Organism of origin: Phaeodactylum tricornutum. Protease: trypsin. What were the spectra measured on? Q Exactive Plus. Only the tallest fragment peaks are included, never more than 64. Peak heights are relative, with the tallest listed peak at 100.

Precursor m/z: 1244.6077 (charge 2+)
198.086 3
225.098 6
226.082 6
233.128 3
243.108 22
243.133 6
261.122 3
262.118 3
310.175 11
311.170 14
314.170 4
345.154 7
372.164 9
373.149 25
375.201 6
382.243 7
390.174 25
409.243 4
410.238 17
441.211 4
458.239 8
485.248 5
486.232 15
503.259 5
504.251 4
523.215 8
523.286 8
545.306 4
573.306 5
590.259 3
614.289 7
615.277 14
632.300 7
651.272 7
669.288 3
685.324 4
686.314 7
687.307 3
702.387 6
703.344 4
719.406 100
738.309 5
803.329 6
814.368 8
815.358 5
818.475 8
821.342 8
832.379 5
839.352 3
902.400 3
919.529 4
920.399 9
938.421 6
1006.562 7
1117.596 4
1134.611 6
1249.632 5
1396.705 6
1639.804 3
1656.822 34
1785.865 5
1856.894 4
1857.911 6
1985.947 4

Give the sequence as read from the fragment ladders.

Precursor m/z = 1244.6077, charge = 2+, neutral mass = 2487.201 Da.

Series: y; read from: C-terminus; start: water plus a proton (19.018):
y2 310.175: +291.157 = a gap that fits K + Y (order open)
y3 409.243: +99.068 = V
y4 523.286: +114.043 = N
y6 719.406: +196.120 = a gap that fits P + V (order open)
y7 818.475: +99.069 = V
y8 919.529: +101.054 = T
y9 1006.562: +87.033 = S
y10 1134.611: +128.049 = Q
y11 1249.632: +115.021 = D
y12 1396.705: +147.073 = F
y14 1656.822: +260.117 = a gap that fits L/I + M(+15.99), or P + Y (order open)
y15 1785.865: +129.043 = E
y16 1856.894: +71.029 = A
y17 1985.947: +129.053 = E
From the last y ion to the whole peptide (MH+): 502.26 = residues not identified by this step

The b series is read from the N-terminus and starts from a proton (1.007):
b2 243.108: +242.101 = a gap that fits N + Q (order open)
b3 390.174: +147.066 = F
b4 503.259: +113.085 = L/I
b5 632.300: +129.041 = E
b6 703.344: +71.044 = A
b7 832.379: +129.035 = E

Sequence with mass gaps: [242.101]FLEAE[260.117]FDQSTV[196.120]NV[291.157]. Each L may be isoleucine.

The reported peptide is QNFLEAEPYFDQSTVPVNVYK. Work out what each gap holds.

242.101 Da is QN, whose residues add up to 242.102.
260.117 Da is PY, whose residues add up to 260.116.
196.120 Da is PV, whose residues add up to 196.121.
291.157 Da is YK, whose residues add up to 291.158.
Whole peptide: calculated 2487.196 Da, measured 2487.201.

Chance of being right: 0.99
Assigned peaks: 310.175 -> y2 +YK, 409.243 -> y3 +V, 523.286 -> y4 +N, 719.406 -> y6 +PV, 818.475 -> y7 +V, 919.529 -> y8 +T, 1006.562 -> y9 +S, 1134.611 -> y10 +Q, 1249.632 -> y11 +D, 1396.705 -> y12 +F, 1656.822 -> y14 +PY, 1785.865 -> y15 +E, 1856.894 -> y16 +A, 1985.947 -> y17 +E, 243.108 -> b2 +QN, 390.174 -> b3 +F, 503.259 -> b4 +L, 632.300 -> b5 +E, 703.344 -> b6 +A, 832.379 -> b7 +E, 1639.804 -> y14-NH3, 225.098 -> b2-H2O, 226.082 -> b2-NH3, 372.164 -> b3-H2O, 373.149 -> b3-NH3, 485.248 -> b4-H2O, 486.232 -> b4-NH3, 614.289 -> b5-H2O, 615.277 -> b5-NH3, 685.324 -> b6-H2O, 686.314 -> b6-NH3, 814.368 -> b7-H2O, 815.358 -> b7-NH3, 233.128 -> int PY-CO, 243.133 -> int LE, 261.122 -> int PY, 262.118 -> int NF, 311.170 -> int PVN, 314.170 -> int LEA, 375.201 -> int NFL, 410.238 -> int VPVN, 523.215 -> int PYFD, 651.272 -> int PYFDQ, 738.309 -> int PYFDQS, 1857.911 -> y16 isotope